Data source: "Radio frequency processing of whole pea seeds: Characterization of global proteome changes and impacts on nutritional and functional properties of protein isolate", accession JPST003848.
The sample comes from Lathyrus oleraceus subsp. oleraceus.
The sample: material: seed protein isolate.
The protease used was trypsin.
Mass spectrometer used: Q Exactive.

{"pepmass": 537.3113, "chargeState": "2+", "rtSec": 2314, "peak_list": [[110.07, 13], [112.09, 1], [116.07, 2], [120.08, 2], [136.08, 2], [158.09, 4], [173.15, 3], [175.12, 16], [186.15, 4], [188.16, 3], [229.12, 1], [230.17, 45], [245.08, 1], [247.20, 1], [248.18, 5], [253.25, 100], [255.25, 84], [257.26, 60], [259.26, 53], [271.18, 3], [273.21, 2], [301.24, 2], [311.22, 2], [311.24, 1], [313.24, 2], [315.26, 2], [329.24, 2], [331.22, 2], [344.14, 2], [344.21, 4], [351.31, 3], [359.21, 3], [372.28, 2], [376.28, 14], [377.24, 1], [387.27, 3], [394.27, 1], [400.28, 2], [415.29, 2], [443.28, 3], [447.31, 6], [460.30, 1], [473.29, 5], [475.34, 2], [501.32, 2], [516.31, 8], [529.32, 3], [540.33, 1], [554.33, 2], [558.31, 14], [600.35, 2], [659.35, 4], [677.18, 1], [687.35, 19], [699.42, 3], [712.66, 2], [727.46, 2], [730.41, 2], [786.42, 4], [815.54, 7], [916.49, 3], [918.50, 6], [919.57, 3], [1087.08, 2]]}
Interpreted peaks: 175.12 [y1], 387.27 [y3], 516.31 [y4], 730.41 [y6], 344.21 [b1], 443.28 [b2], 558.31 [b3], 687.35 [b4], 786.42 [b5], 158.09 [y1-NH3], 271.18 [y2-NH3], 415.29 [a2], 659.35 [a4], 112.09 [R-NH3 immonium], 230.17 [intact tag]
Peptide matches: {"(+229.16)-NVDEVLR": "90%"}
Mass error: +0.1 ppm | Intensity explained: 23% | Cleavages seen: 6 of 6 | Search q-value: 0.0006 | Observed mass: 1072.608 Da | Order not shown by the fragments: none